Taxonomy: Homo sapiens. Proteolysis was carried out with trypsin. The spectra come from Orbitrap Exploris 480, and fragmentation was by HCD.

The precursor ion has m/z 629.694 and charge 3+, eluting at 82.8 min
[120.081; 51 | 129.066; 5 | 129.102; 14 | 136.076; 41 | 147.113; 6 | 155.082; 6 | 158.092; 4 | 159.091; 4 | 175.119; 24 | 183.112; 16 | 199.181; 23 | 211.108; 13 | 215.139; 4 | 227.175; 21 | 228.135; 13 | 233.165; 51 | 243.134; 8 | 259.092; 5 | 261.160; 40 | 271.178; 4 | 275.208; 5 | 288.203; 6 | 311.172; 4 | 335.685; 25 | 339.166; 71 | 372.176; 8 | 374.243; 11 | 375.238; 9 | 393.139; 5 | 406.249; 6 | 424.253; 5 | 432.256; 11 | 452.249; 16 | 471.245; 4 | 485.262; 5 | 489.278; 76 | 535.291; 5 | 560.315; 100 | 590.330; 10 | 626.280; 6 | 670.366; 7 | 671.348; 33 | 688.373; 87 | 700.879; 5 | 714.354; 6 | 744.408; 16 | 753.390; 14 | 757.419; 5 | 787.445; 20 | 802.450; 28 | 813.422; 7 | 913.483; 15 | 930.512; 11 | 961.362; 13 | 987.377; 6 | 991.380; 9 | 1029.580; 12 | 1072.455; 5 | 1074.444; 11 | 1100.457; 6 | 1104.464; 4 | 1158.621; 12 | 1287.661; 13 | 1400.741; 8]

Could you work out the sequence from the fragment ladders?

The precursor appears at m/z 629.694 with charge 3+; its neutral mass is 1886.060 Da.

Reading from the C-terminal end, the y series starts at water plus a proton (19.018):
y1 147.113: +128.095 = K
y2 275.208: +128.095 = K
y3 406.249: +131.041 = M
y4 535.291: +129.042 = E
y 802.450: +267.159 = a gap (residues unknown)
y 930.512: +128.062 = Q
y 1029.580: +99.068 = V
y 1158.621: +129.041 = E
y 1287.661: +129.040 = E
y 1400.741: +113.080 = L/I
Delta mass, final y ion to intact peptide (MH+): 486.33 = a gap (residues unknown)

Starting from a proton (1.007), the b series reads from the N-terminus:
b2 261.160: +260.153 = a gap that may be F + L/I (this step gives no order)
b3 374.243: +113.083 = L/I

Joining the ladders at b 374.243 and y 1400.741: 113.09 = L/I

The steps fix [gap 260.153]LLLEEVQ[gap 267.159]EMKK, where a mass stands for residues that they leave open. Leu and Ile weigh the same, so both are written L.

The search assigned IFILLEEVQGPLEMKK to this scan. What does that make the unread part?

IF weighs 260.152, for the gap of 260.153.
GPL weighs 267.158, for the gap of 267.159.
The peptide's calculated mass is 1886.059 Da.

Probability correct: 0.99
Peak annotations:
imm(F): 120.08
y1-H2O: 129.10
y1: 147.11
a2: 233.17
b2: 261.16
y2: 275.21
internal-LEE: 372.18
b3: 374.24
y3: 406.25
internal-LEEV: 471.25
internal-LLEE: 485.26
y4: 535.29
y12^2: 700.88
y13^2: 757.42
y7: 802.45
y8-NH3: 913.48
y8: 930.51
y9: 1029.58
y10: 1158.62
y11: 1287.66
y12: 1400.74